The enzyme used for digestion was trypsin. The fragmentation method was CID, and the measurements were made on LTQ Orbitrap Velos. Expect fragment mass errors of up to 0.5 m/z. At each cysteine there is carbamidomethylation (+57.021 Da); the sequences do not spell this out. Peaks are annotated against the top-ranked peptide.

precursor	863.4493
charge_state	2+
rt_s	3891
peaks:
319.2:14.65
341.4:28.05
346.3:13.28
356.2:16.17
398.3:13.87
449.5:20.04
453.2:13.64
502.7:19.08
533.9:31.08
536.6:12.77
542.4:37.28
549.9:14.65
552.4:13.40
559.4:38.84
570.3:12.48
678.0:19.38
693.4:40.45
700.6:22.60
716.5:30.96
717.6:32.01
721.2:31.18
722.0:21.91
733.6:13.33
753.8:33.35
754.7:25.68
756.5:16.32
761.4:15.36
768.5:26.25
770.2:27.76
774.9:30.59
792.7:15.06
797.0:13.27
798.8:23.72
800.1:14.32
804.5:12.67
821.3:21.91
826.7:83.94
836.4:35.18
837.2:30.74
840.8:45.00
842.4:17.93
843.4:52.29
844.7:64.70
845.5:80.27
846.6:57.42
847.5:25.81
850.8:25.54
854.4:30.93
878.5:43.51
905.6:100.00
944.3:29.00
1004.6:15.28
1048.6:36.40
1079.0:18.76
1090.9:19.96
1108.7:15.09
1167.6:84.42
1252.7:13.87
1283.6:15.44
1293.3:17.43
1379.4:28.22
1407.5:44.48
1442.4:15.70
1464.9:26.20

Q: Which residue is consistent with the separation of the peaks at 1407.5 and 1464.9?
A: For a gap of 57.4, the match is glycine (G), with residue mass 57.0.

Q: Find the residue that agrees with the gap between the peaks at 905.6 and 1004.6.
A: The gap amounts to 99.0; the matching residue is valine (V) at residue mass 99.1.

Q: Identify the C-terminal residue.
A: Lysine, written K.

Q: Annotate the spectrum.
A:
y3 or a3 319.2
y8 2+ 453.2
y9 2+ 502.7
b5-NH3 542.4
b5 559.4
b7-NH3 804.5
b7 821.3
prec-H2O 2+ 854.4
y8 905.6
y9 1004.6
b9 1048.6
y10 1167.6
b12 1407.5
b13 1464.9

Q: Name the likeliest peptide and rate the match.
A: FAQIVYVINDMLGDK (prob. 99%)

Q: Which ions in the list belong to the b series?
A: b5, b7, b9, b12 and b13.